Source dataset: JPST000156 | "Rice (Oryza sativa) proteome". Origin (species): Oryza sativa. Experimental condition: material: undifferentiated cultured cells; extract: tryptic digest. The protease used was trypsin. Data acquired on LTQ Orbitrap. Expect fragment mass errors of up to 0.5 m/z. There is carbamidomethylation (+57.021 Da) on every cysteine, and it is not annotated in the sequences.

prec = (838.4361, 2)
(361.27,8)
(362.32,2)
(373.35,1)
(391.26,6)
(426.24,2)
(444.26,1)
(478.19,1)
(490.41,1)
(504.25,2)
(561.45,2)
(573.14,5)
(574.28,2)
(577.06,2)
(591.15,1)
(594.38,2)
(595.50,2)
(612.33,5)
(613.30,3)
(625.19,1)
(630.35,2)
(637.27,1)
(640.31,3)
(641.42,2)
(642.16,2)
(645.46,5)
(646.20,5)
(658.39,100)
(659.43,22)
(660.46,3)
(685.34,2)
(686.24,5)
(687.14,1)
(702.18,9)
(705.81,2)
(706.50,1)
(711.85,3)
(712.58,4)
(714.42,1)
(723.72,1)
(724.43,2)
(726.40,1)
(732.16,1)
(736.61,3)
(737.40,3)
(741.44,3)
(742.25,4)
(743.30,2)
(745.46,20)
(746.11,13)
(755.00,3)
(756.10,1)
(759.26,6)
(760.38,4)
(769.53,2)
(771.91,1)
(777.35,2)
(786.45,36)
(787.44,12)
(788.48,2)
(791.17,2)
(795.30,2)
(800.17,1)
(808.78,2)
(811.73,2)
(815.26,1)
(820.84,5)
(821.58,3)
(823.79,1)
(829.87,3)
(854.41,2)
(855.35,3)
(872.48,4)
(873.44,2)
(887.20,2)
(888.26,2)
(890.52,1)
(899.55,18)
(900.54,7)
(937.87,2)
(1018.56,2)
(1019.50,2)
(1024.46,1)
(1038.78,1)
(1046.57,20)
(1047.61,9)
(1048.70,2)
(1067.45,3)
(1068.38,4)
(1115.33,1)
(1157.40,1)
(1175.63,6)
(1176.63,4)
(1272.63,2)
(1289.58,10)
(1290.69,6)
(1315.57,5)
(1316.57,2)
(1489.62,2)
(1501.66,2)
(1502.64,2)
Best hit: SVSINEFLKPAEGER (near certain)
Error: -0.0 ppm; Matched intensity: 65%; Cleavages seen: 10 of 14; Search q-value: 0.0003; Neutral mass: 1674.858 Da; Stretches of unproven order: S1-V2, P10-E12, G13-E14
Ions assigned: 361.27 y3 +GER, 658.39 y6 +PAE, 786.45 y7 +K, 899.55 y8 +L, 1046.57 y9 +F, 1175.63 y10 +E, 1289.58 y11 +N, 645.46 y11++, 702.18 y12++ +I, 745.46 y13++ +S, 630.35 b6, 1018.56 b9 +FLK, 1315.57 b12 +PAE, 1501.66 b14 +GE, 640.31 y6-H2O, 1272.63 y11-NH3, 612.33 b6-H2O, 872.48 b8-H2O, 362.32 y3 iso1, 659.43 y6 iso1, 787.44 y7 iso1, 900.54 y8 iso1, 1019.50 b9 iso1, 1047.61 y9 iso1, 1176.63 y10 iso1, 1290.69 y11 iso1, 1316.57 b12 iso1, 1502.64 b14 iso1